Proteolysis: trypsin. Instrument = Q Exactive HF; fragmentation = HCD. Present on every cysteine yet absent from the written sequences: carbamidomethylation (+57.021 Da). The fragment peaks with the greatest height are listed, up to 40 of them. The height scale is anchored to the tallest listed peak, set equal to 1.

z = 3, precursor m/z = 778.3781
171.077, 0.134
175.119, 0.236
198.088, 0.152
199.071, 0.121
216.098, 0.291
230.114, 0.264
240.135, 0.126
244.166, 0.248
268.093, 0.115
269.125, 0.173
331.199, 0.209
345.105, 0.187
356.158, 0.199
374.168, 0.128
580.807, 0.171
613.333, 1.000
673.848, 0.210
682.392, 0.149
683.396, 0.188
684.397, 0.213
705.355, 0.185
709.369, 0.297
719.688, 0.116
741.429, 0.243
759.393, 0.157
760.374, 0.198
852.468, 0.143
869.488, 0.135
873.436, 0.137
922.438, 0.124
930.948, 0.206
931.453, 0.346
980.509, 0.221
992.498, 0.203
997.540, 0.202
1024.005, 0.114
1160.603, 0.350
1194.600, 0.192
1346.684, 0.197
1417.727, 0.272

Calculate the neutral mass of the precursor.
2332.112 Da, the result of (m/z minus 1.00728) times 3.

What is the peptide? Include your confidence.
ASQSVS(+27.99)NDVAWYQQKPGQSPK 90%

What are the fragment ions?
| m/z | ion |
|---|---|
| 198.088 | int(SQ-18) |
| 216.098 | int(SQ) |
| 244.166 | y2 |
| 269.125 | b3-18 |
| 331.199 | y3 |
| 345.105 | int(S(+27.99)ND) |
| 356.158 | b4-18 |
| 374.168 | b4 |
| 580.807 | y10^2+ |
| 613.333 | y6 |
| 673.848 | y11^2+ |
| 709.369 | y12^2+ |
| 741.429 | y7 |
| 852.468 | y8-17 |
| 869.488 | y8 |
| 873.436 | y15^2+ |
| 922.438 | y16-17^2+ |
| 930.948 | y16^2+ |
| 931.453 | y16^2+ isotope |
| 980.509 | y9-17 |
| 997.540 | y9 |
| 1024.005 | y18^2+ |
| 1160.603 | y10 |
| 1346.684 | y11 |
| 1417.727 | y12 |

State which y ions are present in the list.
y2, y3, y6, y7, y8, y9, y10, y11, y12, y15, y16 and y18.